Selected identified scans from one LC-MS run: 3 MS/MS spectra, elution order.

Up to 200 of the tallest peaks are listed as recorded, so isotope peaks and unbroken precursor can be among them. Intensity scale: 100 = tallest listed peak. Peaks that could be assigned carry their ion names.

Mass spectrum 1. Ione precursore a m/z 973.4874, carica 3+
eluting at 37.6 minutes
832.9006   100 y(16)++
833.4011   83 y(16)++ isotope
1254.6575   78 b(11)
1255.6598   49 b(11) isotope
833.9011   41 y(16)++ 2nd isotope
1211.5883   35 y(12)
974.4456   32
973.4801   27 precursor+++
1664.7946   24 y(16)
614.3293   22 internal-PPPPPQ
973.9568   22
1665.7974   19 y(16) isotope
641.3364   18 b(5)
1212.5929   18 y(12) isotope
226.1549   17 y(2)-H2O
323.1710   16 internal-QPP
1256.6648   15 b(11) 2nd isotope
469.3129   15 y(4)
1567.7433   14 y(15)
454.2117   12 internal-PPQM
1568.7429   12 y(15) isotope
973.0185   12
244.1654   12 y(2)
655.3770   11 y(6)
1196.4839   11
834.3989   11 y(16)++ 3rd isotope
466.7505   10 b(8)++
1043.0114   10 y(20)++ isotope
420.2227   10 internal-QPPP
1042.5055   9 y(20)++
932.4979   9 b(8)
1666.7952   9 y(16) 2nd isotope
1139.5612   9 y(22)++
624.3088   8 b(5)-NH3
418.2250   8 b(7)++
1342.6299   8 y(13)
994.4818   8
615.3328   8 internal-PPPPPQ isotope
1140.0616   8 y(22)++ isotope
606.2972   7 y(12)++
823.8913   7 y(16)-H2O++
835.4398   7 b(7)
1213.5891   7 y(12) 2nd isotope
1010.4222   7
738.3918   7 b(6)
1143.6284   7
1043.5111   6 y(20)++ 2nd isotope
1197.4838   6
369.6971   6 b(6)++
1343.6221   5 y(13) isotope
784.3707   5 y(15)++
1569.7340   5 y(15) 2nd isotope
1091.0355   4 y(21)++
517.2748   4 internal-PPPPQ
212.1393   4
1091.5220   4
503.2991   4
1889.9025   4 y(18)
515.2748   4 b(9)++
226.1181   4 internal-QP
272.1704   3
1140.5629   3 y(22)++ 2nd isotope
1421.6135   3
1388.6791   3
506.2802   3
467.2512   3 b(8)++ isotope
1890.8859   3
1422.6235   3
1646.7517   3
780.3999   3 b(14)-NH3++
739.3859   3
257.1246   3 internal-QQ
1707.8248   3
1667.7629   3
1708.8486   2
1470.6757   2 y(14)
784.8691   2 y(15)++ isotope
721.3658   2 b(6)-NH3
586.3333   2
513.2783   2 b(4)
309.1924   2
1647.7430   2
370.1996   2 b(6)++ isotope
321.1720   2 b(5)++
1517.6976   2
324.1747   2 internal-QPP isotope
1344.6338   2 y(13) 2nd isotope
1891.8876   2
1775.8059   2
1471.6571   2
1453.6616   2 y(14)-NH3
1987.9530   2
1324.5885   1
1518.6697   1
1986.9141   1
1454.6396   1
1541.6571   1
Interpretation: KQQQQPPPPPQPPQMPEGSADGEPKPK (0.99)
Formula: C127H200N36O41S; Backbone bonds with an ion: 14 of 26; Protein match: Transcription factor 20 (Tcf20, Q9EPQ8); Position in protein: 1580-1606; Species: Mus musculus

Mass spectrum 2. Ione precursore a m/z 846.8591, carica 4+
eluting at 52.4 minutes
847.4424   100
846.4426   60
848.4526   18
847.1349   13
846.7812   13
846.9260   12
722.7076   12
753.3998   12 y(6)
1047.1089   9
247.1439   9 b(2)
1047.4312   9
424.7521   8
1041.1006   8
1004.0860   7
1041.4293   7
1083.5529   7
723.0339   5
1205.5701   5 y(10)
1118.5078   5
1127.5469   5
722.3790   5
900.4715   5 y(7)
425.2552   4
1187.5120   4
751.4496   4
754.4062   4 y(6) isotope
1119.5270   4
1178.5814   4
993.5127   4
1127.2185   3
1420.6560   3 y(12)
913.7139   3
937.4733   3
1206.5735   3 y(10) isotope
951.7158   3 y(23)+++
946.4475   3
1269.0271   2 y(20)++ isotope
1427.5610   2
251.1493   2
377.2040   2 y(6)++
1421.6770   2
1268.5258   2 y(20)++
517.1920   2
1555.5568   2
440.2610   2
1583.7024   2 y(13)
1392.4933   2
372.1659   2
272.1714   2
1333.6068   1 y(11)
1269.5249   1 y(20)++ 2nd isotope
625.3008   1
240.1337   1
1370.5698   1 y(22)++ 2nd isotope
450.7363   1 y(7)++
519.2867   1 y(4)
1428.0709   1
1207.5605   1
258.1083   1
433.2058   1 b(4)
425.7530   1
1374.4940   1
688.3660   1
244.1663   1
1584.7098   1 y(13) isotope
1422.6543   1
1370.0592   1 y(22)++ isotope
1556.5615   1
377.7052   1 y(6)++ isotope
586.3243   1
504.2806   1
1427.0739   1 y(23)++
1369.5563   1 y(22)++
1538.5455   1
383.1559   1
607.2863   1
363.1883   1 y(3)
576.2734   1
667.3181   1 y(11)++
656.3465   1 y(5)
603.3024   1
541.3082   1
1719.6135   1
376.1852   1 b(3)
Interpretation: FVEGVDSDYHDENMYYSQSSMFPHRSEK (0.99)
Formula: C147H206N38O51S2; Backbone bonds with an ion: 15 of 27; Protein match: CCR4-NOT transcription complex subunit 2 (Cnot2, Q8C5L3); Position in protein: 29-56; Species: Mus musculus

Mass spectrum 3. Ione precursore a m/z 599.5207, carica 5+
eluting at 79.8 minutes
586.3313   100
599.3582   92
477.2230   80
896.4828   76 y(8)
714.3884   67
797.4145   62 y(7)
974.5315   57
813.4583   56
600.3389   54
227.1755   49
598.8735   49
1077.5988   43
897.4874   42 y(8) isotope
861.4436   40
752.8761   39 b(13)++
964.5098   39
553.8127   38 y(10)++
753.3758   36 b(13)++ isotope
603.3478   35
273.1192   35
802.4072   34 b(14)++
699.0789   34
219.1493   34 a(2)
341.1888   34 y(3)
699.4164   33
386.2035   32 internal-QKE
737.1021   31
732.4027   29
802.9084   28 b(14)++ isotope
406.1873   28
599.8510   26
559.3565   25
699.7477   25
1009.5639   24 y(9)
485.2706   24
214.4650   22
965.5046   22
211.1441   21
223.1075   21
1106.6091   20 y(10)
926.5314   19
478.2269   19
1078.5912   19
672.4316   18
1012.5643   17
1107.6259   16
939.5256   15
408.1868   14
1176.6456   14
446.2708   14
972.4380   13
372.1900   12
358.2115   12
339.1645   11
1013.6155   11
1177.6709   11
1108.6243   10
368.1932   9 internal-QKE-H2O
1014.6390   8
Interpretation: VFGTHTTQKELFDVVANPLVDDLIHGK (0.90)
Formula: C136H213N35O41; Backbone bonds with an ion: 7 of 26; Protein match: Kinesin-like protein KIF23 (Kif23, E9Q5G3); Position in protein: 78-104; Species: Mus musculus

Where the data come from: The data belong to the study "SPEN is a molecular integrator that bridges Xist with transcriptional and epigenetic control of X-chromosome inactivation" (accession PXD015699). The sample originates from Mus musculus. Experimental condition: material: nuclear extract; extract: GFP-trap immunoprecipitate. Protease for the digest: trypsin. Acquisition: HCD on Q Exactive HF-X.